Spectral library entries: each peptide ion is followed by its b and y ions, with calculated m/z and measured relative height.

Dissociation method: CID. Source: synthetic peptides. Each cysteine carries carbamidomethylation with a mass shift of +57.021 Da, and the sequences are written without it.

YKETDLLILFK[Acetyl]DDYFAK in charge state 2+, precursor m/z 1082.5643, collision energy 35
365.218 -> 110 = y3
421.208 -> 60 = b3
528.282 -> 310 = y4
545.313 -> 30 = b9 2+
594.800 -> 40 = y9 2+
618.847 -> 80 = b10 2+
637.283 -> 150 = b5
643.309 -> 260 = y5
651.342 -> 20 = y10 2+
703.900 -> 60 = b11 2+
750.367 -> 210 = b6
758.336 -> 240 = y6
764.427 -> 50 = y12 2+
818.927 -> 60 = b13 2+
863.451 -> 360 = b7
872.464 -> 90 = y14 2+
928.441 -> 340 = y7
936.985 -> 20 = y15 2+
976.535 -> 860 = b8
1001.033 -> 90 = y16 2+
1009.511 -> 90 = b16 2+
1075.510 -> 180 = y8
1089.619 -> 110 = b9
1188.594 -> 1000 = y9
1236.688 -> 360 = b10
1301.678 -> 570 = y10
1406.793 -> 230 = b11
1414.762 -> 520 = y11
1521.820 -> 90 = b12
1527.846 -> 260 = y12
1636.847 -> 260 = b13
1743.920 -> 200 = y14
1799.910 -> 70 = b14
1872.963 -> 250 = y15
1946.979 -> 60 = b15

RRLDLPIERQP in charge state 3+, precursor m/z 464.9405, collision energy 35
157.108 -> 20 = b2 2+
213.650 -> 10 = b3 2+
271.164 -> 1000 = b4 2+
313.210 -> 10 = b2
327.706 -> 120 = b5 2+
370.208 -> 70 = y6 2+
376.232 -> 10 = b6 2+
400.230 -> 30 = y3
426.751 -> 100 = y7 2+
432.774 -> 350 = b7 2+
497.296 -> 60 = b8 2+
529.273 -> 40 = y4
575.346 -> 40 = b9 2+
642.357 -> 30 = y5
739.410 -> 150 = y6
852.494 -> 190 = y7

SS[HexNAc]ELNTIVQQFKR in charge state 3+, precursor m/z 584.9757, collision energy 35
175.119 -> 20 = y1
353.703 -> 20 = y5 2+
403.238 -> 20 = y6 2+
459.780 -> 30 = y7 2+
507.193 -> 10 = b3
510.303 -> 20 = y8 2+
567.325 -> 260 = y9 2+
623.867 -> 60 = y10 2+
688.388 -> 110 = y11 2+
789.904 -> 1000 = b12 2+
833.444 -> 40 = y12 2+

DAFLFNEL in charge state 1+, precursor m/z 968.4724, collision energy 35
334.140 -> 60 = b3
375.187 -> 30 = y3
447.224 -> 100 = b4
522.256 -> 140 = y4
594.292 -> 260 = b5
635.340 -> 150 = y5
708.335 -> 130 = b6
782.408 -> 160 = y6
837.378 -> 1000 = b7

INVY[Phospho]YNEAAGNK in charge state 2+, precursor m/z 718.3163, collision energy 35
228.134 -> 220 = b2
261.156 -> 20 = y2
318.177 -> 200 = y3
327.203 -> 140 = b3
389.214 -> 190 = y4
460.251 -> 270 = y5
555.219 -> 10 = y9 2+
570.232 -> 320 = b4
589.294 -> 180 = y6
604.753 -> 990 = y10 2+
661.774 -> 420 = y11 2+
703.337 -> 290 = y7
733.296 -> 90 = b5
847.339 -> 90 = b6
866.400 -> 760 = y8
976.381 -> 150 = b7
1047.418 -> 130 = b8
1109.430 -> 1000 = y9
1118.455 -> 200 = b9
1175.477 -> 30 = b10
1208.498 -> 700 = y10
1289.520 -> 50 = b11
1322.541 -> 30 = y11

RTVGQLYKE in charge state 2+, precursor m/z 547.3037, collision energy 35
258.156 -> 20 = b2
271.656 -> 10 = b5 2+
276.155 -> 140 = y2
276.655 -> 20 = y4 2+
328.198 -> 20 = b6 2+
357.224 -> 20 = b3
409.730 -> 10 = b7 2+
414.246 -> 20 = b4
439.219 -> 100 = y3
473.777 -> 40 = b8 2+
542.305 -> 30 = b5
655.389 -> 470 = b6
680.361 -> 10 = y5
737.383 -> 20 = y6
818.452 -> 1000 = b7
836.451 -> 20 = y7
937.499 -> 10 = y8
946.547 -> 90 = b8

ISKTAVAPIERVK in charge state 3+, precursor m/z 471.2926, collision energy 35
147.113 -> 20 = y1
201.123 -> 50 = b2
300.689 -> 20 = b6 2+
322.708 -> 130 = y5 2+
329.218 -> 20 = b3
336.208 -> 30 = b7 2+
371.235 -> 1000 = y6 2+
384.734 -> 40 = b8 2+
402.282 -> 50 = y3
406.753 -> 260 = y7 2+
430.266 -> 30 = b4
441.276 -> 10 = b9 2+
456.287 -> 90 = y8 2+
491.806 -> 100 = y9 2+
501.303 -> 20 = b5
505.798 -> 10 = b10 2+
531.325 -> 230 = y4
542.330 -> 560 = y10 2+
583.848 -> 20 = b11 2+
600.372 -> 120 = b6
606.377 -> 350 = y11 2+
633.382 -> 80 = b12 2+
644.409 -> 150 = y5
649.893 -> 430 = y12 2+
671.409 -> 320 = b7
741.462 -> 370 = y6
812.499 -> 40 = y7

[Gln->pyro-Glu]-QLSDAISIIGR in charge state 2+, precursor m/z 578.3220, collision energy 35
175.119 -> 20 = y1
232.140 -> 200 = y2
345.224 -> 460 = y3
427.182 -> 70 = b4
458.309 -> 140 = y4
466.264 -> 40 = y9 2+
498.219 -> 380 = b5
545.341 -> 1000 = y5
611.304 -> 700 = b6
658.425 -> 170 = y6
698.336 -> 110 = b7
729.462 -> 30 = y7
811.420 -> 120 = b8
924.504 -> 310 = b9
981.525 -> 40 = b10